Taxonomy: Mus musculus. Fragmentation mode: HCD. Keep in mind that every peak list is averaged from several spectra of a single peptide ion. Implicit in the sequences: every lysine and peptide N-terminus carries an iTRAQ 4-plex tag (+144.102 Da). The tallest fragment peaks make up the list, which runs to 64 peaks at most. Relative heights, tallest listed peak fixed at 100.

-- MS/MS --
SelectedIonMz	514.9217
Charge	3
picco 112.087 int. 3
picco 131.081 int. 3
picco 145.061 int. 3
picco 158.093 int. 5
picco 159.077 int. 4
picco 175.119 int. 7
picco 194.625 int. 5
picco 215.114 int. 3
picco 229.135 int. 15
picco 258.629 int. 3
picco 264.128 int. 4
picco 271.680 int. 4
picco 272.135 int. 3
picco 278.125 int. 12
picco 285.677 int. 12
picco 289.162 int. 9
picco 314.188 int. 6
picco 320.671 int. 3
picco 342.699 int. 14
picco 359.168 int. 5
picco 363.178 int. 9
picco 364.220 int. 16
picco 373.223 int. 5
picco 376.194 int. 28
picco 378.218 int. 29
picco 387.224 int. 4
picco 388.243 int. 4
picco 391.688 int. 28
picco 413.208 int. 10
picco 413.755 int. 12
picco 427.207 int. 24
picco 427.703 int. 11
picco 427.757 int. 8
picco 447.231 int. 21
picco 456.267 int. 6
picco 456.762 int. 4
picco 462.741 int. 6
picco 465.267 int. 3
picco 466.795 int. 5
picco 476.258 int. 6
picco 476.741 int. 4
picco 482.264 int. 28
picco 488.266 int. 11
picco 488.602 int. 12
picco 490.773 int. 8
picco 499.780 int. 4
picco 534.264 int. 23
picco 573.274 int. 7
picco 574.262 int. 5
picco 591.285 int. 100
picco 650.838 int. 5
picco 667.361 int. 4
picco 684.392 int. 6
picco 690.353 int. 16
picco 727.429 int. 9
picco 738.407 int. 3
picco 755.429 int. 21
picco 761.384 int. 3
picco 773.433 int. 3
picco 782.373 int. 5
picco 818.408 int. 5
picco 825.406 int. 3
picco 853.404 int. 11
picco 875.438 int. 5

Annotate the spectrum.
175.119 y1 +R; 289.162 y3 +GG; 376.194 y4 +S; 447.231 y5 +A; 534.264 y6 +S; 591.285 y7 +G; 690.353 y8 +V; 761.384 y9 +A; 818.408 y10 +G; 875.438 y11 +G; 388.243 b2 +SR; 194.625 b2^2; 278.125 b3^2 +S(ph); 363.178 b5^2 +LG; 782.373 b6 +G; 391.688 b6^2; 853.404 b7 +A; 427.207 b7^2; 476.741 b8^2 +V; 158.093 y1-NH3; 215.114 y2-NH3; 272.135 y3-NH3; 359.168 y4-NH3; 258.629 y6-H2O^2; 573.274 y7-H2O; 574.262 y7-NH3; 229.135 b3-H3PO4^2; 285.677 b4-H3PO4^2; 314.188 b5-H3PO4^2; 684.392 b6-H3PO4; 342.699 b6-H3PO4^2; 755.429 b7-H3PO4; 378.218 b7-H3PO4^2; 427.757 b8-H3PO4^2; 456.267 b9-H3PO4^2; 499.780 b10-H3PO4^2; 825.406 a7; 482.264 prec-H3PO4^3; 131.081 int SA-CO; 145.061 int GS; 159.077 int SA; 112.087 imm R-NH3; 427.703 b7^2 13C; 456.762 b9-H3PO4^2 13C

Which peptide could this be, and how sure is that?
SRS(ph)LGGAVGSASGGR
Posterior probability: 0.95
Next best: -

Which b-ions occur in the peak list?
b2, b3, b5, b6, b7 and b8.

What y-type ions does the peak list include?
y1, y3, y4, y5, y6, y7, y8, y9, y10 and y11.